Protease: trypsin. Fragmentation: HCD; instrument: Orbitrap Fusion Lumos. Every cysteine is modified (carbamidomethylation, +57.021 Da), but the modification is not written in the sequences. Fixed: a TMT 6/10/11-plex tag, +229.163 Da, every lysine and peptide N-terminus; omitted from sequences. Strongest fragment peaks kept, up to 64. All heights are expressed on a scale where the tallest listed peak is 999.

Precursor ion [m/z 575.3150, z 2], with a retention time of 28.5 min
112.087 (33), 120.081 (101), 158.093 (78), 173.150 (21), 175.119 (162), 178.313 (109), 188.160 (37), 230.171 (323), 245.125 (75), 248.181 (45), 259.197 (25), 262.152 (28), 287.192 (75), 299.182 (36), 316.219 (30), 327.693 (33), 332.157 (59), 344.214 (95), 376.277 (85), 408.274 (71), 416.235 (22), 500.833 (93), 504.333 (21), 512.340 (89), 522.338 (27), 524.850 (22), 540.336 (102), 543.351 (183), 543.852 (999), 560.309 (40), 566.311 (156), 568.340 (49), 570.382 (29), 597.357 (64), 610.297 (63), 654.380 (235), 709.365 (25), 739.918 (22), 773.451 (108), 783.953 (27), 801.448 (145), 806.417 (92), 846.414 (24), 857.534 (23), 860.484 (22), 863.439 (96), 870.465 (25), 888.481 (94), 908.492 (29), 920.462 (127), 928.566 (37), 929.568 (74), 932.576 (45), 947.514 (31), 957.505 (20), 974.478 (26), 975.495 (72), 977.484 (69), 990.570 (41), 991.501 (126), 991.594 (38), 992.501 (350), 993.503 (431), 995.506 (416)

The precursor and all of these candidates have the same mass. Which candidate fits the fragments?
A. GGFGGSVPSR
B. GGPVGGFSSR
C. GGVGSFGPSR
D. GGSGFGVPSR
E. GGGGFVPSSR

GGPVGGFSSR, choice B. How many b and y ions does each candidate match? 8 for A, 13 for B, 8 for C, 8 for D and 9 for E.

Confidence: confident, 99%
Explained peaks: 230.171 [whole tag], 654.380 [b6], 175.119 [y1], 566.311 [precursor-H2O^2+], 801.448 [b7], 773.451 [a7], 540.336 [b4], 120.081 [imm F], 863.439 [y9], 344.214 [b2], 888.481 [b8], 806.417 [y8], 512.340 [a4], 158.093 [y1-NH3], 245.125 [y2-NH3], 287.192 [b1], 597.357 [b5], 610.297 [y6], 332.157 [y3-NH3], 112.087 [imm R-NH3], 316.219 [a2], 262.152 [y2], 259.197 [a1], 870.465 [b8-H2O], 709.365 [y7], 846.414 [y9-NH3], 860.484 [a8], 957.505 [b9-H2O]